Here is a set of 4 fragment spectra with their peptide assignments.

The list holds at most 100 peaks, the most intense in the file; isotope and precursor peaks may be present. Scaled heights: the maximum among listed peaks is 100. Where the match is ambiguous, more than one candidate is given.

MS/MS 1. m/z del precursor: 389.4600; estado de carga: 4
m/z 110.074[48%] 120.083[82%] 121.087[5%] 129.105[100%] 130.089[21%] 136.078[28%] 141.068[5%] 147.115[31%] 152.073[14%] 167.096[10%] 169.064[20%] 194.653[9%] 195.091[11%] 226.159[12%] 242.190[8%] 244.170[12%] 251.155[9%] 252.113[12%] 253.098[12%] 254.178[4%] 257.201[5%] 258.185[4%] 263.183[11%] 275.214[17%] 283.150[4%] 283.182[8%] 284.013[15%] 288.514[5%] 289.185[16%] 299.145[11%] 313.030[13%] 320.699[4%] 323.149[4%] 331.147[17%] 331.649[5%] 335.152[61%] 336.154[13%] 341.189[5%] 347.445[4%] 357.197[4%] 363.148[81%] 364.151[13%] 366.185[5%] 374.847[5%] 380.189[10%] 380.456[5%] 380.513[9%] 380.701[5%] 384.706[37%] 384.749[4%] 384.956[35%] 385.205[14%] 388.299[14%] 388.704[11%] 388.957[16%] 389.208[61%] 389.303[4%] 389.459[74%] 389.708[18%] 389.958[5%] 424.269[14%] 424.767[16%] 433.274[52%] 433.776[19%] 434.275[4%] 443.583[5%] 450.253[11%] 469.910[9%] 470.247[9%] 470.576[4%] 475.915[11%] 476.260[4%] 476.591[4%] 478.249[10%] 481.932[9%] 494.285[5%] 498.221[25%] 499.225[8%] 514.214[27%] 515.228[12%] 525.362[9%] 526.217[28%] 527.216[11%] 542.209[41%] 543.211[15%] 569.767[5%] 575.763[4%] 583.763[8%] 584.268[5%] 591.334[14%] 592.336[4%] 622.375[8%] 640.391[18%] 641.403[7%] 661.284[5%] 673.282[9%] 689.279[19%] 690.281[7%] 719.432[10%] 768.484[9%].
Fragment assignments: y_1 +K 147.115, y_2 +K 275.214, y_3++ +L 194.653, y_4 +H 525.362, y_4++ 263.183, y_5 +D 640.391, y_5++ 320.699, y_6 +K 768.484, y_6++ 384.749, y_7++ +P 433.274, y_7+++ 289.185, y_12+++ 476.260, y_1-H2O 129.105, y_1-NH3 130.089, y_2-H2O 257.201, y_2-NH3 258.185, y_5-H2O 622.375, y_7-H2O++ 424.269, b_2-NH3 169.064, b_4-NH3 363.148, b_5-NH3 526.217, b_6-NH3 673.282, b_10-NH3++ 575.763, int(GGH) 252.113, int(PKD) 341.189, int(DHL) 366.185, int(PKDH) 478.249, int(PKDHL) 591.334, int(PKDHLK) 719.432, immonium H 110.074, immonium F 120.083, immonium Y 136.078, immonium F M+1 121.087, b_4-NH3 M+1 364.151, y_7++ M+1 433.776, y_7++ M+2 434.275, y_12+++ M+1 476.591, b_5-NH3 M+1 527.216, int(PKDHL) M+1 592.336
Proposed sequence: QGGHYFPKDHLKK - 0.99
PTMs: none
Formula: C72H107N21O18
Neutral mass: 1553.811 Da

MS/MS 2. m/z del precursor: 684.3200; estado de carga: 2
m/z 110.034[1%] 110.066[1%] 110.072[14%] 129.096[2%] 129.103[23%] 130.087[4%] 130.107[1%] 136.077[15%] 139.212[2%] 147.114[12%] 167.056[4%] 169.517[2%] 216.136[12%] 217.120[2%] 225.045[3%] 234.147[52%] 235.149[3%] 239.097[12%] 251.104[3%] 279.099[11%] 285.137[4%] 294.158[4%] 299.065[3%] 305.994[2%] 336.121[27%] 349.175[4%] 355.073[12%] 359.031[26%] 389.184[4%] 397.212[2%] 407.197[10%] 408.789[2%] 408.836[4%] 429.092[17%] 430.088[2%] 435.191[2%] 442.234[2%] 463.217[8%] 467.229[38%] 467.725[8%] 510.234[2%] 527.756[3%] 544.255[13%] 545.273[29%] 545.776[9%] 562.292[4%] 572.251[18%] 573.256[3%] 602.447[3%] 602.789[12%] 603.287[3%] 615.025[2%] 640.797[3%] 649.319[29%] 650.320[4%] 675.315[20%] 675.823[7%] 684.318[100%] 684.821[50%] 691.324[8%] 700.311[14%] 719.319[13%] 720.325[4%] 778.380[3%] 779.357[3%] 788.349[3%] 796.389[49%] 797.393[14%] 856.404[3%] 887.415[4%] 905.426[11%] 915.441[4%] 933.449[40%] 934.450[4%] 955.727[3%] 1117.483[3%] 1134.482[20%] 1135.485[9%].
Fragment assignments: y_1 +K 147.114, y_2 +S 234.147, y_3 +D 349.175, y_4 +N 463.217, y_5 +V 562.292, y_6 +S 649.319, y_7 +F 796.389, y_8 +H 933.449, y_8++ 467.229, y_10++ +GV 545.273, y_11++ +D 602.789, b_2 +YD 279.099, b_3 +G 336.121, b_4 +V 435.191, b_5 +H 572.251, b_6 +F 719.319, b_8 +SV 905.426, b_9++ +N 510.234, y_1-H2O 129.103, y_1-NH3 130.087, y_2-H2O 216.136, y_2-NH3 217.120, y_7-H2O 778.380, y_7-NH3 779.357, y_8-H2O 915.441, b_7-H2O 788.349, b_8-H2O 887.415, a_2 251.104, a_4 407.197, a_5 544.255, a_6 691.324, prec-H2O++ 675.315, prec++ 684.318, int(HF) 285.137, int(GVH) 294.158, immonium H 110.072, immonium Y 136.077, y_1-H2O M+1 130.107, y_2 M+1 235.149, y_10++ M+1 545.776, b_5 M+1 573.256, y_11++ M+1 603.287, y_6 M+1 650.320, prec-H2O++ M+1 675.823, prec++ M+1 684.821, b_6 M+1 720.325, y_7 M+1 797.393, y_8 M+1 934.450
Proposed sequence: YDGVHFSVNDSK - 0.99
PTMs: none
Formula: C60H86N16O21
Neutral mass: 1366.625 Da

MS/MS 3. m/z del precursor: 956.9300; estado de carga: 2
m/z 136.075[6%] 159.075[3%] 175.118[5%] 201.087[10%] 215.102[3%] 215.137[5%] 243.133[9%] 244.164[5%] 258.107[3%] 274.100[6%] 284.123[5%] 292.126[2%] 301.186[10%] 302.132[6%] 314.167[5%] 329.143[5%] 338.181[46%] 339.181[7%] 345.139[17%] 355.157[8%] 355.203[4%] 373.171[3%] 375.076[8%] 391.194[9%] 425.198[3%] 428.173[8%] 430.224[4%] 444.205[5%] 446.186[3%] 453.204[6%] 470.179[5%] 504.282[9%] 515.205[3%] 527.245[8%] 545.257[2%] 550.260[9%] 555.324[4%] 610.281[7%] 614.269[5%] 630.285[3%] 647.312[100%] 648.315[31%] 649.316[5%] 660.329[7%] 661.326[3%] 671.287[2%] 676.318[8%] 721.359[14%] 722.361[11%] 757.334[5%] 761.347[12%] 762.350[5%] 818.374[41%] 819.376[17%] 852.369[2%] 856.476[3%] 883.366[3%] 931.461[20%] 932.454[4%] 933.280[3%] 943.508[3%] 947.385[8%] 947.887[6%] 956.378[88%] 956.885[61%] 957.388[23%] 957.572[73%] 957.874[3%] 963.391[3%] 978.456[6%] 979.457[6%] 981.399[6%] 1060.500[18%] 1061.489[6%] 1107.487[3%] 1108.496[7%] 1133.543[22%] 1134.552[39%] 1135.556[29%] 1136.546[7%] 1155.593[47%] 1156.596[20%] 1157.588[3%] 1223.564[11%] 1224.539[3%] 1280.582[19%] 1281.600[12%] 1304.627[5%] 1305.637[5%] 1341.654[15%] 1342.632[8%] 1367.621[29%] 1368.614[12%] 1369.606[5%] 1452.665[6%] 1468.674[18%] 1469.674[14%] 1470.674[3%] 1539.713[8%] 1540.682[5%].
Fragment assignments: y_1 +R 175.118, y_2 +Y 338.181, y_3 +D 453.204, y_4 +P 550.260, y_5 +P 647.312, y_6 +N 761.347, y_7 +G 818.374, y_8 +I 931.461, y_9 +E 1060.500, y_10 +Y 1223.564, y_11 +G 1280.582, y_12 +S 1367.621, y_13 +T 1468.674, y_14 +A 1539.713, b_2 +VD 215.102, b_3 +S 302.132, b_4 +A 373.171, b_5 +A 444.205, b_6 +T 545.257, b_9 +SGY 852.369, b_10 +E 981.399, y_5-NH3 630.285, b_3-H2O 284.123, b_4-H2O 355.157, b_6-H2O 527.245, b_7-H2O 614.269, b_8-H2O 671.287, b_10-H2O 963.391, int(SA) 159.075, int(EI-CO) 215.137, int(EI) 243.133, int(DSA) 274.100, int(DSAA) 345.139, immonium Y 136.075, y_2 M+1 339.181, y_5 M+1 648.315, y_5 M+2 649.316, y_6 M+1 762.350, y_7 M+1 819.376, y_12 M+1 1368.614, y_12 M+2 1369.606, y_13 M+1 1469.674, y_13 M+2 1470.674
Proposed sequence: VDSAATSGYEIGNPPDYR as its M+1 isotope - 0.90
PTMs: none
Formula: C82H122N22O31
Neutral mass: 1911.845 Da (M+1 peak)

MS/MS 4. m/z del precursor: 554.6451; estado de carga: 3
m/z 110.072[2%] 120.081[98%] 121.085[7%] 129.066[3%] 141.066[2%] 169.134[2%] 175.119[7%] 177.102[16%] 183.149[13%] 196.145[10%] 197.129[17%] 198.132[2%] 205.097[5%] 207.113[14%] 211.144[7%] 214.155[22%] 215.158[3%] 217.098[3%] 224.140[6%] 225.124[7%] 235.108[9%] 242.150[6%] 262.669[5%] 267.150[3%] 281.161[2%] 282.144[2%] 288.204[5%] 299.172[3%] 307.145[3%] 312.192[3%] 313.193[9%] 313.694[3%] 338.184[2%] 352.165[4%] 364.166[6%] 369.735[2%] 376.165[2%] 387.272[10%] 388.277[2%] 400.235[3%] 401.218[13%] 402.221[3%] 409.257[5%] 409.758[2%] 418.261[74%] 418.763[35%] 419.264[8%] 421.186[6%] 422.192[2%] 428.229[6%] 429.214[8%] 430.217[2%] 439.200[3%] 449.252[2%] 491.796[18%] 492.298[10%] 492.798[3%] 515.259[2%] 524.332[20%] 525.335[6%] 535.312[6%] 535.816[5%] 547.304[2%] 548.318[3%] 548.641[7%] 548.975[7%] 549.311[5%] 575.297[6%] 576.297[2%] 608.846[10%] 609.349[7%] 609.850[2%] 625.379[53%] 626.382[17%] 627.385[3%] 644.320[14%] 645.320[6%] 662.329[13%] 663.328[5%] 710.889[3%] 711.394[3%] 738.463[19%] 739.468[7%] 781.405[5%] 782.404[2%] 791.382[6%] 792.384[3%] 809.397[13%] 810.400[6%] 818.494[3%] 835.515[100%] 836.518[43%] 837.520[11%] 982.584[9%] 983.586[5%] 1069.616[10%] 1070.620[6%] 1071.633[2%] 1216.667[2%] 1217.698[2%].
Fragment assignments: y_1 +R 175.119, y_2 +L 288.204, y_3 +V 387.272, y_4 +H 524.332, y_4++ 262.669, y_5 +T 625.379, y_5++ 313.193, y_6 +I 738.463, y_6++ 369.735, y_7 +P 835.515, y_7++ 418.261, y_8 +F 982.584, y_8++ 491.796, y_9 +S 1069.616, y_9++ 535.312, y_10++ +F 608.846, y_12++ +GF 710.889, b_2 +QL 242.150, b_3 +G 299.172, y_7-NH3 818.494, y_7-H2O++ 409.257, b_2-H2O 224.140, b_2-NH3 225.124, b_3-H2O 281.161, b_3-NH3 282.144, b_4-H2O 428.229, b_4-NH3 429.214, b_5-H2O 575.297, b_6-H2O 662.329, b_7-H2O 809.397, a_2 214.155, prec-H2O+++ 548.641, int(GF-CO) 177.102, int(PI-CO) 183.149, int(GF) 205.097, int(FS-CO) 207.113, int(PI) 211.144, int(FS-H2O) 217.098, int(FS) 235.108, int(PIT) 312.192, int(THV) 338.184, int(GFF) 352.165, int(GFFS) 439.200, int(PITH) 449.252, int(PITHV) 548.318, immonium H 110.072, immonium F 120.081, immonium F M+1 121.085, a_2 M+1 215.158, y_5++ M+1 313.694, y_3 M+1 388.277, y_7-H2O++ M+1 409.758, y_7++ M+1 418.763, y_7++ M+2 419.264, b_4-NH3 M+1 430.217, y_8++ M+1 492.298, y_8++ M+2 492.798, y_4 M+1 525.335, y_9++ M+1 535.816, prec-H2O+++ M+1 548.975, prec-H2O+++ M+2 549.311, b_5-H2O M+1 576.297, y_10++ M+1 609.349, y_10++ M+2 609.850, y_5 M+1 626.382, y_5 M+2 627.385, b_6-H2O M+1 663.328, y_12++ M+1 711.394, y_6 M+1 739.468, b_7-H2O M+1 810.400, y_7 M+1 836.518, y_7 M+2 837.520, y_8 M+1 983.586, y_9 M+1 1070.620
Proposed sequence: QLGFFSFPITHVLR - 0.99
PTMs: none
Formula: C81H120N20O18
Neutral mass: 1660.913 Da

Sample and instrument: This sample is of Homo sapiens origin. Protein cleavage by trypsin. Ion dissociation was performed by HCD.